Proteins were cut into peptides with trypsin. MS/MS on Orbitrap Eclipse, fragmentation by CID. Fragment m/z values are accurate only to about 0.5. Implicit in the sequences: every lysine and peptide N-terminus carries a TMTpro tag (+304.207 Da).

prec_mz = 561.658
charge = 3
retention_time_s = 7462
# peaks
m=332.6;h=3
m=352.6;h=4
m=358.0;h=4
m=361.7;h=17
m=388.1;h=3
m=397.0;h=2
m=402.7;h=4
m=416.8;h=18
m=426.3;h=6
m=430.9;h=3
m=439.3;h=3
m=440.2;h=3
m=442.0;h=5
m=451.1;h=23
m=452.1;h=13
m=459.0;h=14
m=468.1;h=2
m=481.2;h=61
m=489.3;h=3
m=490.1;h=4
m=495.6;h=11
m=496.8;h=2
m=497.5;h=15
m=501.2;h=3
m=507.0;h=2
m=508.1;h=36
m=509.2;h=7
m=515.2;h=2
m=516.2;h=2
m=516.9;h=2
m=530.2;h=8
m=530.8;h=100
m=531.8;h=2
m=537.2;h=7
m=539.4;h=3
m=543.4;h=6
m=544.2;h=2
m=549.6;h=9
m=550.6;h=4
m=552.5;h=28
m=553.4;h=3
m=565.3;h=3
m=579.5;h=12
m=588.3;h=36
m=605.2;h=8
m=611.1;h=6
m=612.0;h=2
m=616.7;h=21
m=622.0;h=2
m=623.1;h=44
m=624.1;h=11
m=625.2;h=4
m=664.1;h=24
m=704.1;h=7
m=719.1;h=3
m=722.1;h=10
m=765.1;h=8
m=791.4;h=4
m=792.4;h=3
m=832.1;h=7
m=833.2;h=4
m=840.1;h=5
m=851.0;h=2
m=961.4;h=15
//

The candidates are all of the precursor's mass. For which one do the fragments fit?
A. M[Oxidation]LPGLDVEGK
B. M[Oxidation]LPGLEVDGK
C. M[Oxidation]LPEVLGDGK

B
Matches among the b and y ions: 9 for A, 13 for B and 8 for C.

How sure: very strong, 98%
Ion assignments: y4++ 361.7, b5++ 416.8, y1 451.1, b6++ 481.2, y2 508.1, y2 iso1 509.2, b7++ 530.8, a2 537.2, b8++ 588.3, y3-H2O 605.2, b9++ or y9++ 616.7, y3 623.1, y3 iso1 624.1, b4 719.1, y4 722.1, b6 961.4